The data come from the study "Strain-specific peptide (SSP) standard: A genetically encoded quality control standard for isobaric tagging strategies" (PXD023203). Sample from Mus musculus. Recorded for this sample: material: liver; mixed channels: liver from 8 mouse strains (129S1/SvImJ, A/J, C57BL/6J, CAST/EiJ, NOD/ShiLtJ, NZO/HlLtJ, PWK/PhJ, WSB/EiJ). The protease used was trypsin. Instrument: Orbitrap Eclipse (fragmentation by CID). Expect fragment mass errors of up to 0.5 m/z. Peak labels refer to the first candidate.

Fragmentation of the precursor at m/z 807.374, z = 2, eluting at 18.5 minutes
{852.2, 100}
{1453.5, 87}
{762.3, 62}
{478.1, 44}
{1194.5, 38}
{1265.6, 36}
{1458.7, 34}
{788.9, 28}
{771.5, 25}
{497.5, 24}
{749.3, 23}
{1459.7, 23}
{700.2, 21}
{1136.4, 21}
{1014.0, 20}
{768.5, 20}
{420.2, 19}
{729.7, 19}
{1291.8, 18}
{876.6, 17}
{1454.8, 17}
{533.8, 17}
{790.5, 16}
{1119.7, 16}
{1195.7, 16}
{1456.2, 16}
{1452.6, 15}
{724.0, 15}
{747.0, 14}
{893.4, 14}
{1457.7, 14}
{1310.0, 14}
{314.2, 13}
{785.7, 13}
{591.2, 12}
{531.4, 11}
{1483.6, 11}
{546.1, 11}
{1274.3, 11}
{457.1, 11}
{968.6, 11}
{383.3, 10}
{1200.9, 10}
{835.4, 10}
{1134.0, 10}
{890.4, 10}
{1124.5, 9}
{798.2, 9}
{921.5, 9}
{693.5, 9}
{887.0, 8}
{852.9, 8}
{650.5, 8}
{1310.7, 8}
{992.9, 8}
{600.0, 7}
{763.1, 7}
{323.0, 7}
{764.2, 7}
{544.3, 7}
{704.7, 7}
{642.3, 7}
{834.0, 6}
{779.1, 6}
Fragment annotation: 478.1 is y4 | 852.2 is y7 | 1194.5 is y10 | 420.2 is b1 | 762.3 is b4 | 890.4 is b5 | 1136.4 is b7 | 1265.6 is b8 | 798.2 is prec-H2O^2+ | 763.1 is b4 iso1 | 1195.7 is y10 iso1
Call: (+304.21)-DINDQMDESSR
Match probability: 99%
PTMs: a TMTpro tag on the N-terminus; Formula: C57[13C]7H105N17[15N]2O27S; Monoisotopic mass: 1612.7324 Da; Explained intensity: 31%; Cleavages seen: 5 of 10; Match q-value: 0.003; Protein: Pleckstrin homology-like domain family B member 2 (Phldb2, Q8K1N2); Neutral mass: 1612.733 Da